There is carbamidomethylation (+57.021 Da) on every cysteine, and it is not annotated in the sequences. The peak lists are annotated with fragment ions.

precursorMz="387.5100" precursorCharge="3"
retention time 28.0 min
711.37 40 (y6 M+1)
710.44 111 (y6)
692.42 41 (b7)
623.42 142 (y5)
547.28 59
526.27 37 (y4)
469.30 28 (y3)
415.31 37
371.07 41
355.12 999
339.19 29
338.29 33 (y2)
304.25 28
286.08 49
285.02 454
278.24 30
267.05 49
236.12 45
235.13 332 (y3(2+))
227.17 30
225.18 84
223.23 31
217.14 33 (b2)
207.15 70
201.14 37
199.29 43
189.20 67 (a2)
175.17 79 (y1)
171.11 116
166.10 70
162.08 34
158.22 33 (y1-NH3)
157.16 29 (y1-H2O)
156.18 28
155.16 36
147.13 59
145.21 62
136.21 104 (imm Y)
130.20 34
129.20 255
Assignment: TDPHSPGMYR
Certainty: 99%
Formula: C49H73N15O16S
Mass error: +0.1 ppm
Cleavages seen: 7 of 9
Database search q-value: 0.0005
Residues the ladder does not order: T1-D2, P3-H4

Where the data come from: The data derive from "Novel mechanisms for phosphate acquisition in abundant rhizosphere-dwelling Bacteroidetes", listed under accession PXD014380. The sample under study is from Flavobacterium sp. 316. Cultures in Minimal A medium (glucose) with 1.4 mM or 50 µM KH2PO4, harvested mid-exponential (~18 h); tryptic peptides, nanoLC reversed phase C18 (PepMap), Orbitrap Fusion, HCD with ion trap MS2, label-free quantification (MaxQuant). Experimental condition: strain: DSM2064 (UW101); treatment: phosphate replete; dose: 1.4 mM KH2PO4; medium: Minimal A medium with glucose. Digested with trypsin. Acquisition instrument: Orbitrap Fusion ETD. Expect fragment mass errors of up to 0.5 m/z.